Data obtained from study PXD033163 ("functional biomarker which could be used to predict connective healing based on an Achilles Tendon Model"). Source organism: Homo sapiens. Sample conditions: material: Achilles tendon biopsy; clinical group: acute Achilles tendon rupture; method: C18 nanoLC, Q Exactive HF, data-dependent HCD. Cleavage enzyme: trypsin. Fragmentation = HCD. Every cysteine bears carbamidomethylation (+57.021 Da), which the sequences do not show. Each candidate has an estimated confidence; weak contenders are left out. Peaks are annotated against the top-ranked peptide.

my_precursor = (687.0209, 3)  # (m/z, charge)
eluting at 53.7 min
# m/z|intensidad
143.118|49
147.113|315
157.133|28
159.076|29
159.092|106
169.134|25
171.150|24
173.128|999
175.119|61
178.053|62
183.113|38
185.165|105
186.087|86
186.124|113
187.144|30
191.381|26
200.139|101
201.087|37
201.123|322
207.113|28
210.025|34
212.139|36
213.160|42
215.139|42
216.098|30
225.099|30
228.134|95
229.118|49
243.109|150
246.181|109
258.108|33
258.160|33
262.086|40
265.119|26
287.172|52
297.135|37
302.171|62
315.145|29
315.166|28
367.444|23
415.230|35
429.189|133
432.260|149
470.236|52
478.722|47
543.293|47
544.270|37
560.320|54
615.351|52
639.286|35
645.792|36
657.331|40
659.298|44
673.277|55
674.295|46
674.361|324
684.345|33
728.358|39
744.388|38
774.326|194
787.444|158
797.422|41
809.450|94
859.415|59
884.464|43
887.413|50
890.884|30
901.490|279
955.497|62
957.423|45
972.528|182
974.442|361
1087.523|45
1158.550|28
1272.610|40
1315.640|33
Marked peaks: 147.113 [y1], 246.181 [y2], 432.260 [y3], 560.320 [y4], 674.361 [y5], 787.444 [y6], 901.490 [y7], 972.528 [y8], 201.123 [b2], 302.171 [b3], 615.351 [b6], 744.388 [b7], 859.415 [b8], 974.442 [b9], 1087.523 [b10], 544.270 [b10²⁺], 1272.610 [b12], 415.230 [y3-NH3], 543.293 [y4-NH3], 657.331 [y5-NH3], 884.464 [y7-NH3], 955.497 [y8-NH3], 183.113 [b2-H2O], 957.423 [b9-NH3], 478.722 [b9-H2O²⁺], 684.345 [b13-H2O²⁺], 173.128 [a2], 159.076 [int TG], 186.087 [int AN], 186.124 [int GK], 187.144 [int LT-CO], 200.139 [int NI-CO], 215.139 [int LT], 228.134 [int NI], 229.118 [int DL], 243.109 [int NQ], 258.108 [int QE], 287.172 [int TGK], 315.145 [int QW], 429.189 [int NQW], 470.236 [int NINQ], 159.092 [W immonium]
Best match: SLTGKQEDDLANINQWVK - 0.99
Molecular formula: C89H143N25O31; Precursor error: +1.3 ppm; Matched intensity: 77%; Bond coverage: 14 of 17; Protein: Alpha-2-antiplasmin (SERPINF2, P08697); Position in protein: 192-209; Specificity: one end was not made by the enzyme